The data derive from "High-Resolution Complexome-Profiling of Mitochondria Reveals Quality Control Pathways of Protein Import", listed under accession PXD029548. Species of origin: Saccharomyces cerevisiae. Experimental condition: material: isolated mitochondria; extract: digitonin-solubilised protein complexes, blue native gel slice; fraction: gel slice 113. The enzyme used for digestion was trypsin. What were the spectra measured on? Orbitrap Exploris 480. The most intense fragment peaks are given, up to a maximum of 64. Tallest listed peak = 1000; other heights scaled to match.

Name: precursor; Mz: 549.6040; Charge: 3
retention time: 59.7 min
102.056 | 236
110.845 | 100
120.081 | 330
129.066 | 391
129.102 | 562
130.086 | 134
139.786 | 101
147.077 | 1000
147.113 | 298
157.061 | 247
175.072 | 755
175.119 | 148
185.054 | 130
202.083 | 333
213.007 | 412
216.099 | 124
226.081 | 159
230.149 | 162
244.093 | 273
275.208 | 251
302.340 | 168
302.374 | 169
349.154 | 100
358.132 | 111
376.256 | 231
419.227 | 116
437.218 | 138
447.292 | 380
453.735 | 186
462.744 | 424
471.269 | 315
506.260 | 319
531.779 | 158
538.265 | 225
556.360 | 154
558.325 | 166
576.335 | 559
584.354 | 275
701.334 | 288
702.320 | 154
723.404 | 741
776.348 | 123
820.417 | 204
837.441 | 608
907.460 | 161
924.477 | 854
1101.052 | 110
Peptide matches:
* RQSVISQM(+15.99)YTFDR, probability 90%
PTMs: oxidation on M8 | Elemental formula: C70H111N21O23S | Monoisotopic mass: 1645.7882 Da | Intensity explained: 14% | Cleavages seen: 6 of 12 | Protein's organism: Saccharomyces cerevisiae | Measured neutral mass: 1645.790 Da | Order not shown by the fragments: R1-V4, S6-M8, F11-D12
Peak labels:
175.119,y(1)
437.218,y(3)
538.265,y(4)
701.334,y(5)
471.269,b(4)
584.354,b(5)
556.360,a(5)
120.081,immonium F